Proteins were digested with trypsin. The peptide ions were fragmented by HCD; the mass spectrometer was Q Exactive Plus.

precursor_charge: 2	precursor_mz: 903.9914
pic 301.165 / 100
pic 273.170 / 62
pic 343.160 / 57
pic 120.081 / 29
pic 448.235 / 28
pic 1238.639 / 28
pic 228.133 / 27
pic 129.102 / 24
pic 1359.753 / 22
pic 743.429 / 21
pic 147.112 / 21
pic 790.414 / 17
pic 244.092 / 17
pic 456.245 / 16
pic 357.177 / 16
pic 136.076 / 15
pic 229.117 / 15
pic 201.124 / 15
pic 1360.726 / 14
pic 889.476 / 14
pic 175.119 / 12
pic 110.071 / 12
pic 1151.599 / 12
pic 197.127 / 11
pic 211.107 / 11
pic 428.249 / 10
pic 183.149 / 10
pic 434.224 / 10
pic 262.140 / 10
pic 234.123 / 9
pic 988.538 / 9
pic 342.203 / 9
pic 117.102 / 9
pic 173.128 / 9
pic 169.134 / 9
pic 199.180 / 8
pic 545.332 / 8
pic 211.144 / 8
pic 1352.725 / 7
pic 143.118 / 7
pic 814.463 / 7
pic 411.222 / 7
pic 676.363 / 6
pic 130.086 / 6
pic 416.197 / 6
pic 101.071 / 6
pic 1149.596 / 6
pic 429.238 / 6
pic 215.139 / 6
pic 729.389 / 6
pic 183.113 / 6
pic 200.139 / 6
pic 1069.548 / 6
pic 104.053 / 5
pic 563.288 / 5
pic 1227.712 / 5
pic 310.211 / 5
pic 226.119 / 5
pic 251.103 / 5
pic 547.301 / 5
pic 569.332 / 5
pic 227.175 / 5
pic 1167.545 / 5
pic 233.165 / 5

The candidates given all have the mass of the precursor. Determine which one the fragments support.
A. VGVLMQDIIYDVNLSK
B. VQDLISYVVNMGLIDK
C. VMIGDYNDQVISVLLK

(B)
Matched b and y ions: 1 for A, 13 for B and 1 for C.

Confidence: 99%
Peaks accounted for:
| m/z | ion |
|---|---|
| 101.071 | Imm-Q |
| 104.053 | Imm-M |
| 129.102 | y1-H2O+ |
| 130.086 | y1-NH3+ |
| 136.076 | Imm-Y |
| 147.112 | y1+ |
| 200.139 | a2+ |
| 211.107 | b2-NH3+ |
| 228.133 | b2+ |
| 262.140 | y2+ |
| 342.203 | internal DLI |
| 343.160 | b3+ |
| 357.177 | internal QDL |
| 416.197 | internal NMGL |
| 428.249 | a4+ |
| 456.245 | b4+ |
| 545.332 | y5+ |
| 569.332 | b5+ |
| 676.363 | y6+ |
| 790.414 | y7+ |
| 889.476 | y8+ |
| 988.538 | y9+ |
| 1151.599 | y10+ |
| 1238.639 | y11+ |